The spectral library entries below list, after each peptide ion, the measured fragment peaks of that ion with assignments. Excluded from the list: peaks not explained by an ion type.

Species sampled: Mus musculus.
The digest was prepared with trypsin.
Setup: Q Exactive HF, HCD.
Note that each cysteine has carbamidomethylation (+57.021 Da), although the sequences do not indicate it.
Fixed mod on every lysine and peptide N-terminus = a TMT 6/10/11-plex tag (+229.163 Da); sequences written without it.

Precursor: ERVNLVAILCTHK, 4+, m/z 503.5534
133.043   26 (imm. C(cam)) / 230.170   63 (intact tag) / 257.171   20 (y2^2) / 376.275   100 (y1) / 421.258   15 (b5^2) / 470.792   28 (b6^2) / 506.311   64 (b7^2) / 513.334   47 (y2)
562.852   18 (b8^2) / 563.355   19 (b8^2 iso1) / 614.382   17 (b3) / 711.399   15 (b4-NH3) / 774.411   12 (y4) / 824.482   6 (b5-NH3) / 841.507   7 (b5) / 940.576   13 (b6)
983.619   11 (a7) / 1011.613   32 (b7)
P(correct): 99%

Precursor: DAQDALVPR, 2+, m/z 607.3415
157.134   2 (internal AL-CO) / 158.092   15 (y1-NH3) / 175.119   40 (y1) / 185.129   5 (internal AL) / 200.103   2 (internal AQ) / 230.170   55 (intact tag) / 254.161   5 (y2-H2O) / 255.145   64 (y2-NH3)
272.172   54 (y2) / 300.156   5 (internal DAL) / 315.130   12 (internal AQD) / 345.197   31 (b1) / 354.213   7 (y3-NH3) / 371.240   8 (y3) / 386.167   6 (internal AQDA) / 388.239   8 (a2)
416.234   17 (b2) / 428.214   3 (internal QDAL) / 484.324   5 (y4) / 516.298   5 (a3) / 544.292   17 (b3) / 555.361   71 (y5) / 642.293   2 (b4-NH3) / 659.320   100 (b4)
670.389   5 (y6) / 702.364   3 (a5) / 730.357   85 (b5) / 815.447   12 (a6) / 843.441   40 (b6) / 869.485   30 (y8)
P(correct): 99%

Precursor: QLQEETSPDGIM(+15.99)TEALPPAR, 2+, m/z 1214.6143
175.119   24 (y1) / 230.170   89 (intact tag) / 249.090   5 (internal M(+15.99)T) / 270.108   6 (internal PDG) / 326.183   8 (y3-NH3) / 330.233   48 (a1) / 358.228   100 (b1) / 423.235   55 (y4-NH3)
440.262   86 (y4) / 443.319   10 (a2) / 471.313   49 (b2) / 571.375   7 (a3) / 599.371   52 (b3) / 624.382   22 (y6) / 700.418   10 (a4) / 728.413   33 (b4)
753.426   21 (y7) / 854.473   6 (y8) / 857.456   26 (b5) / 958.502   24 (b6) / 1045.541   13 (b7) / 1107.615   55 (y11-CH4SO) / 1108.618   67 (y11-CH4SO iso1) / 1257.617   6 (b9)
1258.622   7 (b9 iso1) / 1319.698   5 (y13-CH4SO)
P(correct): 99%

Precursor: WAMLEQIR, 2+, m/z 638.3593
158.092   24 (y1-NH3) / 159.092   8 (imm. W) / 175.090   3 (internal AM-CO) / 175.119   56 (y1) / 203.085   6 (internal AM) / 217.137   5 (internal ML-CO) / 230.170   100 (intact tag) / 240.098   7 (internal EQ-H2O)
243.134   10 (internal LE) / 245.132   5 (internal ML) / 258.108   7 (internal EQ) / 271.176   12 (y2-NH3) / 288.203   7 (y2) / 316.169   5 (internal AML) / 371.193   12 (internal LEQ) / 374.175   4 (internal MLE)
388.254   13 (a1) / 399.235   7 (y3-NH3) / 416.249   16 (b1) / 416.262   15 (y3) / 445.212   4 (internal AMLE) / 459.292   7 (a2) / 487.287   32 (b2) / 545.304   5 (y4)
590.333   6 (a3) / 618.328   48 (b3) / 658.388   4 (y5) / 703.418   6 (a4) / 731.412   26 (b4) / 789.429   9 (y6) / 832.459   3 (a5) / 860.460   32 (b5)
988.515   7 (b6)
P(correct): 99%